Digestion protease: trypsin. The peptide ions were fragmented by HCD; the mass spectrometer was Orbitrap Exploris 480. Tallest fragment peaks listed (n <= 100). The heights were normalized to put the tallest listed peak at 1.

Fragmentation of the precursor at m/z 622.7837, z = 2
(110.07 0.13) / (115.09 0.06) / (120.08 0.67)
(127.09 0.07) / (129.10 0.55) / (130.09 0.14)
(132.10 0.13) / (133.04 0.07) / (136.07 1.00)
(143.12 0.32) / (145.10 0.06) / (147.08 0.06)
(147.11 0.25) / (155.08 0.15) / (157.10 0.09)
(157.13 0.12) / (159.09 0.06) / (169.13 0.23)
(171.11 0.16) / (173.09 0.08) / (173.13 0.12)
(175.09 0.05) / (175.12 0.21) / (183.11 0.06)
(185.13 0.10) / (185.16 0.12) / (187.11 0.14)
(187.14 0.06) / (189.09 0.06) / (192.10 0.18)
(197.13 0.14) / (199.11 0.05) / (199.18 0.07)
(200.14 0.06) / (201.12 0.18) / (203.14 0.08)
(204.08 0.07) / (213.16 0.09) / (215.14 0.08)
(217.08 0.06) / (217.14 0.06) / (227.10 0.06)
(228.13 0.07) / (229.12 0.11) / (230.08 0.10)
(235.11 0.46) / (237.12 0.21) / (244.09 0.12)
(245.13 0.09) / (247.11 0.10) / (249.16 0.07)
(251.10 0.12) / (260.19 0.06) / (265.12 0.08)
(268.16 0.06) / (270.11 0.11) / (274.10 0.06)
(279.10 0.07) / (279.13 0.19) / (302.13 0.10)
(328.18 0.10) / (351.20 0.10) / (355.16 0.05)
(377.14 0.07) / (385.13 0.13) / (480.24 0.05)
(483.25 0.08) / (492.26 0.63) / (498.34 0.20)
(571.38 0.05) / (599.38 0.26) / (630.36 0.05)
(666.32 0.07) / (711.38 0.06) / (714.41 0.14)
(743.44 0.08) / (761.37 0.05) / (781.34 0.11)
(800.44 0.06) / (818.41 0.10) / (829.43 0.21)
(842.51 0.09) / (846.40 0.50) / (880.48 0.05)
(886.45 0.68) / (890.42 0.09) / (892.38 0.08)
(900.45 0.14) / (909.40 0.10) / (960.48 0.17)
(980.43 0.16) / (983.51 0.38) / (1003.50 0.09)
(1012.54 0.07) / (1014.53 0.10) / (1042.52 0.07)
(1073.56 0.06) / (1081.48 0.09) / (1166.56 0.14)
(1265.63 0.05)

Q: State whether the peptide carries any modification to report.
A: Modifications to report: none.

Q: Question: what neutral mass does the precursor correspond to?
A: First m/z − 1.00728, then × 2: 1243.553 Da.

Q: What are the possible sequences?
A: YTAQDWEGFK (confidence 0.99)

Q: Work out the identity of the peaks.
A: {"y1": 147.11, "y3": 351.20, "y4": 480.24, "y5": 666.32, "y6": 781.34, "y7": 909.40, "y8": 980.43, "y9": 1081.48, "b2": 265.12, "y1-H2O": 129.10, "y1-NH3": 130.09, "y7-NH3": 892.38, "b2-H2O": 247.11, "a2": 237.12, "F immonium": 120.08, "Y immonium": 136.07, "W immonium": 159.09}

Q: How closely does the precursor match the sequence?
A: Since the calculated m/z is 622.7828, the error works out to +1.5 ppm.

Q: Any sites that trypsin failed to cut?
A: Missed cleavages: none.

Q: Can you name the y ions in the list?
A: y1, y3, y4, y5, y6, y7, y8 and y9.

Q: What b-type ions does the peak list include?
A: b2.